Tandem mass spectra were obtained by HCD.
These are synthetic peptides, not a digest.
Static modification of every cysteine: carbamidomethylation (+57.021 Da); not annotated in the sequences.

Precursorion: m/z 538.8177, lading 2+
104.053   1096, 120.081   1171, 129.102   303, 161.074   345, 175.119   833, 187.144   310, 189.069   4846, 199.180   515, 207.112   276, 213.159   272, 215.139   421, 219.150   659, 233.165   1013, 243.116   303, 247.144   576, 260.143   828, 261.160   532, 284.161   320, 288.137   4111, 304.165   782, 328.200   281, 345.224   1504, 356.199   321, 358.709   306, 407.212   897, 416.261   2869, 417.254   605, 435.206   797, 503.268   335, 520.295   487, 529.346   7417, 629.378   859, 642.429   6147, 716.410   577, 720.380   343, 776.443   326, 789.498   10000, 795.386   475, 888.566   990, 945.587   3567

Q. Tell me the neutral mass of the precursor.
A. It comes to 1075.621 Da, via (m/z − 1.00728) × 2.

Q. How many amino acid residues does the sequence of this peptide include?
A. Number of residues: 10.

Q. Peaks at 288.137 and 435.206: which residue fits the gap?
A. The gap comes to 147.069. The residue that fits is phenylalanine (F), residue mass 147.068.

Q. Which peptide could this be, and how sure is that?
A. {"MGVFILAGIR": "99%"}

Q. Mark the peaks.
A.
104.053: imm(M)
120.081: imm(F)
161.074: a(2)
175.119: y(1)
189.069: b(2)
219.150: internal-VF-CO
233.165: internal-FI-CO
247.144: internal-VF
260.143: a(3)
261.160: internal-FI
288.137: b(3)
304.165: internal-GVF
328.200: y(3)-NH3
345.224: y(3)
407.212: a(4)
416.261: y(4)
435.206: b(4)
529.346: y(5)
642.429: y(6)
789.498: y(7)
888.566: y(8)
945.587: y(9)

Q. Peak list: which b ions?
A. b2, b3 and b4.

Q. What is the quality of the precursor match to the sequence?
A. The calculated m/z equals 538.8179; accordingly, the error equals -0.3 ppm.

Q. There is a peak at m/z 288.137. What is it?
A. The ion b(3) accounts for m/z 288.137: the first 3 residues (MGV), charge 1+.